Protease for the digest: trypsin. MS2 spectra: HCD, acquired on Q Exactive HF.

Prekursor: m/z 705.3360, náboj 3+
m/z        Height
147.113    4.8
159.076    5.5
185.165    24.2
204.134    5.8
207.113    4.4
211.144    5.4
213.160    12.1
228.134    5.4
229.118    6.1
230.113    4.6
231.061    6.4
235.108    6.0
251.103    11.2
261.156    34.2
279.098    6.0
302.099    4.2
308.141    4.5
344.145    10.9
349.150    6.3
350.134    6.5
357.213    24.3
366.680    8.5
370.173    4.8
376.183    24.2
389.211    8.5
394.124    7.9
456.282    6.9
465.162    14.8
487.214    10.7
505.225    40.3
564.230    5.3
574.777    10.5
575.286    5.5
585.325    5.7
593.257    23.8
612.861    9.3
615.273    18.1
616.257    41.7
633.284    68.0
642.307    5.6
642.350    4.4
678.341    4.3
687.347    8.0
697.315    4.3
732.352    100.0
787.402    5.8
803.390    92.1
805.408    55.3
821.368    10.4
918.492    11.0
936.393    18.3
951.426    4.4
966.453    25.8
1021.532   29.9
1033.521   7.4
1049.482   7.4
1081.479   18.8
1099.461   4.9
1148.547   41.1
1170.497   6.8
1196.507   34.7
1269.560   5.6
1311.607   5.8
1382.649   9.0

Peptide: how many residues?
Peptide length = 19 residues.

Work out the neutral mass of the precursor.
A neutral mass of 2112.986 Da follows from (m/z − 1.00728) × 3.

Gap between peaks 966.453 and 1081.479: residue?
The gap amounts to 115.026; the matching residue is aspartate (D) at residue mass 115.027.

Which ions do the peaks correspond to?
732.352 = y7, 803.390 = y8, 633.284 = y6, 805.408 = b7, 616.257 = y6-NH3, 1148.547 = b10, 505.225 = y5, 1196.507 = y11, 261.156 = y3, 966.453 = y9, 357.213 = internal LKD, 185.165 = a2, 376.183 = y4, 1081.479 = y10, 615.273 = y6-H2O, 465.162 = internal DEGY, 213.160 = b2, 251.103 = internal DY-CO, 918.492 = b8, 344.145 = internal IDD, 487.214 = y5-H2O, 574.777 = b10 2+, 1382.649 = b12, 366.680 = y7 2+, 394.124 = internal DDY, 1033.521 = b9, 456.282 = b4, 350.134 = internal EGY, 231.061 = internal DD, 229.118 = internal ID, 279.098 = internal DY, 235.108 = internal YA, 787.402 = b7-H2O, 1311.607 = b11, 204.134 = y2, 585.325 = b5, 228.134 = internal VQ, 147.113 = y1, 308.141 = y6-H2O 2+, 951.426 = y17 2+, 642.350 = b6, 207.113 = internal YA-CO, 302.099 = internal DEG

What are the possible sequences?
1. VLKDEGYIDDYAVQEDGGK: 0.99

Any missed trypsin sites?
No cut occurred after K3, so the count is 1.

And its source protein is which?
Small ribosomal subunit protein uS8 (rpsH, Q0K633), residues 39 to 57.

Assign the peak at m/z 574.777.
The identity of the m/z 574.777 peak is b10 2+: the first 10 residues (VLKDEGYIDD), charge 2+.

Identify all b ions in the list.
b2, b4, b5, b6, b7, b8, b9, b10, b11 and b12.